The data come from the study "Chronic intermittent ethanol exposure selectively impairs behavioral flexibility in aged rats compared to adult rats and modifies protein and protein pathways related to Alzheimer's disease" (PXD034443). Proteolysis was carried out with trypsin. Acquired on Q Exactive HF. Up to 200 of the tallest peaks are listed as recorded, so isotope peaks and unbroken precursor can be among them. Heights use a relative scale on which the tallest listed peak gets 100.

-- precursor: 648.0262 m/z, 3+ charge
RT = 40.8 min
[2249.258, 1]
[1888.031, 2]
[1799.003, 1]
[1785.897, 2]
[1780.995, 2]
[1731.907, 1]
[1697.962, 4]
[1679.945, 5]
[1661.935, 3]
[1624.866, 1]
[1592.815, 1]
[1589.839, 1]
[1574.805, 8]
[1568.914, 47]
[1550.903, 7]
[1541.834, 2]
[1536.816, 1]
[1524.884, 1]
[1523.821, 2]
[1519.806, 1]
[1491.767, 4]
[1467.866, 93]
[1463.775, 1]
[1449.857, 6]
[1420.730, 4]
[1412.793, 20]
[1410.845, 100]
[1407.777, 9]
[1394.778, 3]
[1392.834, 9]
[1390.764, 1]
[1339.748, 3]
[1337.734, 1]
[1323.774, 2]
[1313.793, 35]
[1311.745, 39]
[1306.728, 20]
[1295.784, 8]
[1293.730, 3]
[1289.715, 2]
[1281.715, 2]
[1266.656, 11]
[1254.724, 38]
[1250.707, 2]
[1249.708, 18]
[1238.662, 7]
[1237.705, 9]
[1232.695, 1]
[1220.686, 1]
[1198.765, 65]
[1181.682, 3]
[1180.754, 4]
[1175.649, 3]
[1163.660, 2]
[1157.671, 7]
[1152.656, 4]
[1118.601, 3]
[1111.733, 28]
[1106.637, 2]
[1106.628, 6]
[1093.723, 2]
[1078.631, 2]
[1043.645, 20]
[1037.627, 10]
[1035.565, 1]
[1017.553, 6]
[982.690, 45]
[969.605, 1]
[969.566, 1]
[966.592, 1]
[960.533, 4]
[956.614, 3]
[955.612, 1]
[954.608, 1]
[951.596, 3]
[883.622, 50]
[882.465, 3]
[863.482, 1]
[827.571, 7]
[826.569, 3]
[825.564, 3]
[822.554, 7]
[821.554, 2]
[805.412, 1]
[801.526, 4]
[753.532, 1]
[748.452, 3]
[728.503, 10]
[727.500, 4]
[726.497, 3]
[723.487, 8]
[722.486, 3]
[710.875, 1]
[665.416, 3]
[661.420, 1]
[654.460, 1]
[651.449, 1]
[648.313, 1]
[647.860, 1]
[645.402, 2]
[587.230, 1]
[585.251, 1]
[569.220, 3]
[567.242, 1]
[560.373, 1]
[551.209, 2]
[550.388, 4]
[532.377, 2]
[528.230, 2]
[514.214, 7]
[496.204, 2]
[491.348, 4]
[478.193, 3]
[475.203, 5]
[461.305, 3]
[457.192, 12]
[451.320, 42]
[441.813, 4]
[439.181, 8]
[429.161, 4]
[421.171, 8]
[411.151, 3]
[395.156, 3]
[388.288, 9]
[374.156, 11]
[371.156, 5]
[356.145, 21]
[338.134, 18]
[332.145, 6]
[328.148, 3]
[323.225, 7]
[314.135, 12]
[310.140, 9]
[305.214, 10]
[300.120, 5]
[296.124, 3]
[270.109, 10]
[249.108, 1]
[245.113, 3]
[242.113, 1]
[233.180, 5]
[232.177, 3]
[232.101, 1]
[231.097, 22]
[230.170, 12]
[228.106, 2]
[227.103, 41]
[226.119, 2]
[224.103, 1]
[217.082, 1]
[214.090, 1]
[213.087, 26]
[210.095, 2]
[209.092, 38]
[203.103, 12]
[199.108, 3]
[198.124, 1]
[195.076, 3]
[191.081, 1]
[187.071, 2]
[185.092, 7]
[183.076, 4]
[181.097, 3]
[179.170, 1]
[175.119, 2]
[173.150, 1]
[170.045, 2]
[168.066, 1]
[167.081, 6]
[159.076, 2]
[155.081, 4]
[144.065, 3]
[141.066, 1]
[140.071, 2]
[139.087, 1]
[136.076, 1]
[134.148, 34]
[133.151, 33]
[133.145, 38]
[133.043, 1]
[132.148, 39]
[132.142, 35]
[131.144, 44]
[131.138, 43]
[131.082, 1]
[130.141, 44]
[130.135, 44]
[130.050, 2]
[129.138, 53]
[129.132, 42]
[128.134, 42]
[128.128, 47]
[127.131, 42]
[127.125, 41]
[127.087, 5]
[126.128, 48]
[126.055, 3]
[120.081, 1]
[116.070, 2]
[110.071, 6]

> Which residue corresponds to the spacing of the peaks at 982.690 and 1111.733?
Subtraction gives 129.043, which matches the residue mass of glutamate (E) (129.043).

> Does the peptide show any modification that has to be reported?
Yes, the peptide carries acetylation on the N-terminus, a TMTpro tag on K11 and a TMTpro tag on K12.

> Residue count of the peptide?
Length: 12 residues.

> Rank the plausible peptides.
- (+42.01)-TTETGPDSEVK(+304.21)K(+304.21), 0.99

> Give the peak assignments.
- 451.320: y1
- 883.622: y2
- 982.690: y3
- 1111.733: y4
- 1198.765: y5
- 1313.793: y6
- 1410.845: y7
- 1467.866: y8
- 1568.914: y9
- 1697.962: y10
- 1799.003: y11
- 144.065: b1
- 245.113: b2
- 374.156: b3
- 475.203: b4
- 1093.723: y4-H2O
- 1180.754: y5-H2O
- 1295.784: y6-H2O
- 1392.834: y7-H2O
- 1449.857: y8-H2O
- 1550.903: y9-H2O
- 1679.945: y10-H2O
- 1780.995: y11-H2O
- 227.103: b2-H2O
- 356.145: b3-H2O
- 457.192: b4-H2O
- 514.214: b5-H2O
- 116.070: a1
- 127.087: int GP-CO
- 131.082: int TG-CO
- 141.066: int TG-H2O
- 155.081: int GP
- 159.076: int TG
- 185.092: int PD-CO
- 203.103: int TE-CO
- 213.087: int PD
- 217.082: int SE
- 231.097: int TE
- 270.109: int GPD
- 300.120: int PDS
- 314.135: int TET-H2O
- 332.145: int TET
- 371.156: int TGPD
- 429.161: int PDSE
- 528.230: int PDSEV
- 532.377: int VK(+304.21)
- 661.420: int EVK(+304.21)
- 748.452: int SEVK(+304.21)
- 960.533: int PDSEVK(+304.21)
- 305.214: tag ion
- 126.128: reporter
- 127.125: reporter
- 127.131: reporter
- 128.128: reporter
- 128.134: reporter
- 129.132: reporter
- 129.138: reporter
- 130.135: reporter
- 130.141: reporter
- 131.138: reporter
- 131.144: reporter
- 132.142: reporter
- 132.148: reporter
- 133.145: reporter
- 133.151: reporter
- 134.148: reporter
- 214.090: int PD M+1
- 228.106: b2-H2O M+1
- 232.101: int TE M+1